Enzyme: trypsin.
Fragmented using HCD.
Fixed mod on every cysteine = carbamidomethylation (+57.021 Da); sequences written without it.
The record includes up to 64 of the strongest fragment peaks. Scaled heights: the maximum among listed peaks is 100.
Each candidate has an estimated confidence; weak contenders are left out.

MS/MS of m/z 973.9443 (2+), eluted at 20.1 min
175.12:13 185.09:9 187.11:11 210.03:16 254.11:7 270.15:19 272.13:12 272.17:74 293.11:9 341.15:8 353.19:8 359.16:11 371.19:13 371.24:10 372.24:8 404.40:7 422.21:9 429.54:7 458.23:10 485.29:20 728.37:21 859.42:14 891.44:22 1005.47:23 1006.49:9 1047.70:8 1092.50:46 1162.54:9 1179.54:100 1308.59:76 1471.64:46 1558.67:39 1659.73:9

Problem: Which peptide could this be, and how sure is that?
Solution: VSTTSYESSNYNENVPR
Conf.: firm
Next best: nothing close

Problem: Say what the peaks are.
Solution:
ion	m/z
y_1	175.12
y_2	272.17
y_3	371.24
y_4	485.29
y_6	728.37
y_7	891.44
y_8	1005.47
y_9	1092.50
y_10	1179.54
y_11	1308.59
y_12	1471.64
y_13	1558.67
y_14	1659.73
b_2	187.11
y_10-17	1162.54
b_3-18	270.15
b_4-18	371.19
b_5-18	458.23
internal YE	293.11

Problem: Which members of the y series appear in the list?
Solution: y1, y2, y3, y4, y6, y7, y8, y9, y10, y11, y12, y13 and y14.

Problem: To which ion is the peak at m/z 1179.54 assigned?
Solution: The ion y_10 gives the peak at m/z 1179.54; it corresponds to the last 10 residues (SSNYNENVPR), charge 1+.

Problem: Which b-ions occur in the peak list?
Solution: b2.